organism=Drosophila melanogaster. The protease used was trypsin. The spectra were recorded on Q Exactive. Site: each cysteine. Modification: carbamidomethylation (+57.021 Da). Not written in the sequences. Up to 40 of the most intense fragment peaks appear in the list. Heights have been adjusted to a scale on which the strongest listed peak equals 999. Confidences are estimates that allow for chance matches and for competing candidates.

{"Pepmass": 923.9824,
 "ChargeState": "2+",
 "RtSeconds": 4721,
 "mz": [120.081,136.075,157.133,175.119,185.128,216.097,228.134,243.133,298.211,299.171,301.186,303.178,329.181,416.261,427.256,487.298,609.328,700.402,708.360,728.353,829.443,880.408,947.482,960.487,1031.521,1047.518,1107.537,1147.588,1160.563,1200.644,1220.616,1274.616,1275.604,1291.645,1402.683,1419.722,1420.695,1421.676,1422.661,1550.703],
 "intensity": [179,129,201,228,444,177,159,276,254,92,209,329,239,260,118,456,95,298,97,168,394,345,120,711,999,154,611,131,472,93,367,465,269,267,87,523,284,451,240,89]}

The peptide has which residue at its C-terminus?
Arginine, symbol R.

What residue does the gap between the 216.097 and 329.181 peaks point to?
The spacing of 113.084 matches leucine or isoleucine (L/I), whose residue mass is 113.084.

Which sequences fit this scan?
TGGLVGAAINLGDQEYIR
Est. probability: 0.99

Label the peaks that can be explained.
Imm-Y 136.075; y1 175.119; b3 216.097; int(GGL) 228.134; int(AIN) 299.171; a4 301.186; b4 329.181; b8-H2O 609.328; y5 708.360; y7 880.408; y9 1107.537; y10 1220.616; y11-NH3 1274.616; y11 1291.645; y13-NH3 1402.683; y13 1419.722
Further peaks fit a co-eluting peptide: ALLEFNEAMENVAIQR [z=2] - b2 185.128; b3 298.211; y2 303.178; y3 416.261; b4 427.256; y4 487.298; y6 700.402; y7 829.443; y8 960.487; y9 1031.521; y10 1160.563; y12 1421.676